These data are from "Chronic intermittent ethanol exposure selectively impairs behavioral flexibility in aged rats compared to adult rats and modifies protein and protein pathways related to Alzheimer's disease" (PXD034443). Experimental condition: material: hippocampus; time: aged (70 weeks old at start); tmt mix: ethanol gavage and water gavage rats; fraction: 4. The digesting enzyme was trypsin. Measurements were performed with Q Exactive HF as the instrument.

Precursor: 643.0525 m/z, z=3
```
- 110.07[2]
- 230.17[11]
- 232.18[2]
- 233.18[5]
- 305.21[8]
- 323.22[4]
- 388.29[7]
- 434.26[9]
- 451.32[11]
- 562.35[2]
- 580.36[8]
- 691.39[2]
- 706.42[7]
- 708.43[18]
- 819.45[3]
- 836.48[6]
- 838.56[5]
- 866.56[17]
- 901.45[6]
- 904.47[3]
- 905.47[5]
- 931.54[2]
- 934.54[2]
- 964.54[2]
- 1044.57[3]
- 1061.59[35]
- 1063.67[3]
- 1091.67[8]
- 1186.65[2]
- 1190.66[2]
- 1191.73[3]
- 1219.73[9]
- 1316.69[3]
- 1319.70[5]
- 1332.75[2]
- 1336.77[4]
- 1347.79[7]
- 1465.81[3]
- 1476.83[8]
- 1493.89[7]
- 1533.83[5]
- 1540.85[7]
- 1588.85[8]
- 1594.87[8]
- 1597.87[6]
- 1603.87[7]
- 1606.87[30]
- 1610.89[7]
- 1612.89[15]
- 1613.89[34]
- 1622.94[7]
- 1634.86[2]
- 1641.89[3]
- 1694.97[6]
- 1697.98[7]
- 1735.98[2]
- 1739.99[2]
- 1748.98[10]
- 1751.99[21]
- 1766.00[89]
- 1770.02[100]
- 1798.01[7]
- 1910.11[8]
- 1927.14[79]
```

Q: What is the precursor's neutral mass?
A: From (m/z − 1.00728) × 3 we get 1926.136 Da.

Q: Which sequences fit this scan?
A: [TMTpro]-EK[TMTpro]PQQQEK[TMTpro]
ID confidence: high, 99%

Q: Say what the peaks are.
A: 451.32: y1, 580.36: y2, 708.43: y3, 836.48: y4, 964.54: y5, 1061.59: y6, 1493.89: y7, 434.26: b1, 866.56: b2, 1091.67: b4, 1219.73: b5, 1347.79: b6, 1476.83: b7, 562.35: y2-H2O, 691.39: y3-NH3, 819.45: y4-NH3, 1044.57: y6-NH3, 838.56: a2, 1063.67: a4, 1191.73: a5, 1927.14: parent, 305.21: tag ion

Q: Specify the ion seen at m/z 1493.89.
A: What appears at m/z 1493.89 is y7, namely the last 7 residues (KPQQQEK), charge 1+.